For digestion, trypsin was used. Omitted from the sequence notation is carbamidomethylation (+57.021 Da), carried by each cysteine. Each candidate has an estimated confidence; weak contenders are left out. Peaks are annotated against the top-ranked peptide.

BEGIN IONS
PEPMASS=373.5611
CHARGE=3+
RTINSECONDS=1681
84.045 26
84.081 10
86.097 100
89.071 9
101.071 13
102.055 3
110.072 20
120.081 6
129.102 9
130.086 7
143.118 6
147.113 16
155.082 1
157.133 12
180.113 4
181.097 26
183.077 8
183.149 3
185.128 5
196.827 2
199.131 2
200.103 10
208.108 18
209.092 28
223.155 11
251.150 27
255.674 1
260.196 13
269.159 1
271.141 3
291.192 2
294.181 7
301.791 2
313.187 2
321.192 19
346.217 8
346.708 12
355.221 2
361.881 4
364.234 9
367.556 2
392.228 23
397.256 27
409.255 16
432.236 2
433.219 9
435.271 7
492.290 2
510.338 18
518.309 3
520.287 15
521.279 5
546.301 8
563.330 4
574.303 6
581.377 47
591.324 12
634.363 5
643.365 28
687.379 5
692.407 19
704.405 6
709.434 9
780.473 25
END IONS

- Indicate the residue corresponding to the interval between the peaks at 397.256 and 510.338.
  Gap 113.082: leucine or isoleucine (L/I), residue mass 113.084.

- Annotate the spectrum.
  84.045: imm(Q-17)
84.081: imm(K-17)
86.097: imm(L/I)
101.071: a1
110.072: imm(H)
129.102: y1-18
130.086: y1-17
147.113: y1
157.133: IA-28 internal
185.128: IA internal
199.131: y3^2
200.103: AQ internal
208.108: b2-18
209.092: b2-17
223.155: LH-28 internal
251.150: LH internal
255.674: y4^2
260.196: y2
271.141: AQA internal
291.192: y5^2
313.187: IAQ internal
321.192: b3-18
346.708: y6-17^2
355.221: y6^2
364.234: LHI internal
367.556: precursor-18^3
392.228: b4-18
397.256: y3
435.271: ALHI internal
510.338: y4
520.287: b5-18
581.377: y5
591.324: b6-18
692.407: y6-17
704.405: b7-18
709.434: y6
780.473: y7

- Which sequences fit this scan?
  QPIAQALHIK 99%

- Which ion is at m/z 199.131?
  The ion observed at m/z 199.131 is y3^2. It represents the last 3 residues (HIK), charge 2+.

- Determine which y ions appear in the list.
  y1, y2, y3, y4, y5, y6 and y7.

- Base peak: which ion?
  The peak at m/z 86.097 is imm(L/I): the immonium ion of leucine or isoleucine.